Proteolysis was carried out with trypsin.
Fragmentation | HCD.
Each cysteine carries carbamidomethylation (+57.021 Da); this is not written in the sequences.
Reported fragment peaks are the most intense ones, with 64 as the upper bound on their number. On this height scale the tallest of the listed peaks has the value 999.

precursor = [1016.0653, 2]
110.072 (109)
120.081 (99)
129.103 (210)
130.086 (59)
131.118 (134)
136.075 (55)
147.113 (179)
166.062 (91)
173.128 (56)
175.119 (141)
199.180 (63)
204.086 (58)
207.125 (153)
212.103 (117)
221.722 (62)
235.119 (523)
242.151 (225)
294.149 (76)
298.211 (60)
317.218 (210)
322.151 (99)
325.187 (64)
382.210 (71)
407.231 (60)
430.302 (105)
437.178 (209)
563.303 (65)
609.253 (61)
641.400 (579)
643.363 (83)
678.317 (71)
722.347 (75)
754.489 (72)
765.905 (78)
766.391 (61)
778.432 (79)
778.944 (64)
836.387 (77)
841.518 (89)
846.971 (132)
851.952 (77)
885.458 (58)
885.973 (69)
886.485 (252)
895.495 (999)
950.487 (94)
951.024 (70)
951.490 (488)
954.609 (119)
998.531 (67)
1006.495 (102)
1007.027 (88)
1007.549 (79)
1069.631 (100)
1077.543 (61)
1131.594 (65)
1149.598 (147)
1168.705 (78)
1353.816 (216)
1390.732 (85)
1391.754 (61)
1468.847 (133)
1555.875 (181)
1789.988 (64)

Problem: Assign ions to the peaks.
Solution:
y1 147.113
y3 317.218
y4 430.302
y6 641.400
y7 754.489
y8 841.518
y9 954.609
y10 1069.631
y11 1168.705
y13 1353.816
y14 1468.847
y15 1555.875
y15(2+) 778.432
y16(2+) 846.971
y17 1789.988
y17(2+) 895.495
b2 242.151
b5 563.303
b6 678.317
b10 1077.543
b13 1390.732
b17(2+) 886.485
y1-H2O 129.103
y1-NH3 130.086
y18-NH3(2+) 951.024
parent-NH3(2+) 1007.549
int(PH-CO) 207.125
int(PN) 212.103
int(PH) 235.119
int(PHS) 322.151
int(LPN) 325.187
int(PNIG) 382.210
int(PHSN(deam)) 437.178
imm. H 110.072

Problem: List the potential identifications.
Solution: LQPHSN(deam)GKVDLSLPNIGIK
How sure: confident, 99%

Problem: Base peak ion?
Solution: m/z 895.495 represents y17(2+), namely the last 17 residues (PHSNGKVDLSLPNIGIK), charge 2+.